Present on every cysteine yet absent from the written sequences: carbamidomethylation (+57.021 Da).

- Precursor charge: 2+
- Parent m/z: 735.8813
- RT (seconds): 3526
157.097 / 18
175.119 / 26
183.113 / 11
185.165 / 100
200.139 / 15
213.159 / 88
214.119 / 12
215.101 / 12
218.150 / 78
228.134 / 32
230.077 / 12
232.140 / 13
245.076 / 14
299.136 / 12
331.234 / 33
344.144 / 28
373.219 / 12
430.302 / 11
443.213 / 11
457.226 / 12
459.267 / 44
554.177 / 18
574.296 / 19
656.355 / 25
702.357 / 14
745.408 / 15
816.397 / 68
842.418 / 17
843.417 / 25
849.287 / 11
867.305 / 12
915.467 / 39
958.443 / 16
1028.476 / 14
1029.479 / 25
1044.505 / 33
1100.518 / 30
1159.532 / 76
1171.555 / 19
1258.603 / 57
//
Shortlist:
1. VLVDEVNQDGGIGR [99%]
PTMs: none
Chemical formula: C61H103N19O23
Monoisotopic mass: 1469.7474 Da
Precursor error: +0.4 ppm
Backbone bonds with an ion: 10 of 13
Measured neutral mass: 1469.748 Da
Residues whose order the peaks leave open: V1-L2, G10-I12
Identified fragments: 185.17 is a2, 213.16 is b2, 1159.53 is y11, 816.40 is y8, 1258.60 is y12, 459.27 is y5, 915.47 is y9, 1044.51 is y10, 344.14 is internal VDE, 175.12 is y1, 574.30 is y6, 702.36 is y7, 245.08 is internal DE, 232.14 is y2, 215.10 is internal VD, 230.08 is internal DGG, 214.12 is internal VN, 457.23 is internal LVDE, 443.21 is internal VDEV
Probably mixed in: GVAAAAADGEPWPTR (2+), giving 157.10 is b2, 228.13 is b3, 373.22 is y3, 656.36 is y5, 842.42 is y7, 1028.48 is y9

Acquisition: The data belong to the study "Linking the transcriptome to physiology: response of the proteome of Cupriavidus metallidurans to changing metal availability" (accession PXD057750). Taxonomy: Cupriavidus metallidurans CH34. Sample details: medium: Tris-buffered mineral salt medium with sodium gluconate. Proteolytic enzyme: trypsin. Instrument = Orbitrap Exploris 480; fragmentation = HCD.